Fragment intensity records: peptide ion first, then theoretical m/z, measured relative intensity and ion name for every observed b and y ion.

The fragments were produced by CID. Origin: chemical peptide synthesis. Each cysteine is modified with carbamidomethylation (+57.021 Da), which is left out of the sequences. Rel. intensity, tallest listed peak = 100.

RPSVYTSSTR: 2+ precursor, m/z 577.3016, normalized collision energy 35
175.119	11	y1
254.161	6	b2
276.143	17	y5 2+
276.167	17	y2
341.193	1	b3
357.674	1	y6 2+
363.199	3	y3
396.206	1	b7 2+
440.262	8	b4
450.231	6	y4
490.246	2	b9 2+
499.251	13	y9 2+
551.278	14	y5
603.325	10	b5
704.373	14	b6
714.342	14	y6
791.405	18	b7
813.410	10	y7
878.437	65	b8
900.442	16	y8
979.484	30	b9
997.495	100	y9

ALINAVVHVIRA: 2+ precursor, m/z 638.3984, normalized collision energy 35
185.128	2	b2
246.156	11	y2
298.213	5	b3
347.722	2	y6 2+
359.240	22	y3
397.256	8	y7 2+
412.255	5	b4
432.774	7	y8 2+
458.309	31	y4
459.282	7	b9 2+
483.293	18	b5
489.796	42	y9 2+
546.338	74	y10 2+
582.361	21	b6
593.875	100	b11 2+
595.367	93	y5
602.880	43	y11 2+
681.429	9	b7
694.436	94	y6
793.504	66	y7
818.488	21	b8
864.541	31	y8
917.557	21	b9
978.584	46	y9
1030.641	19	b10
1091.668	10	y10
1186.742	1	b11

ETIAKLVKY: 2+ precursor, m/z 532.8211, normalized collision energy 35
182.081	45	y1
231.098	16	b2
272.160	1	b5 2+
310.176	95	y2
344.182	9	b3
361.234	8	y6 2+
378.237	2	b7 2+
409.245	30	y3
415.219	11	b4
417.776	59	y7 2+
442.284	84	b8 2+
468.300	63	y8 2+
522.329	39	y4
543.314	7	b5
650.424	56	y5
656.398	21	b6
721.461	93	y6
755.466	100	b7
834.545	52	y7
883.561	42	b8
935.592	1	y8

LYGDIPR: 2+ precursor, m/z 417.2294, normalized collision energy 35
175.119	1	y1
250.645	1	y4 2+
272.172	5	y2
277.155	36	b2
334.176	2	b3
360.687	2	y6 2+
385.256	6	y3
449.203	4	b4
500.283	4	y4
557.304	100	y5
562.287	3	b5
659.340	1	b6
720.367	9	y6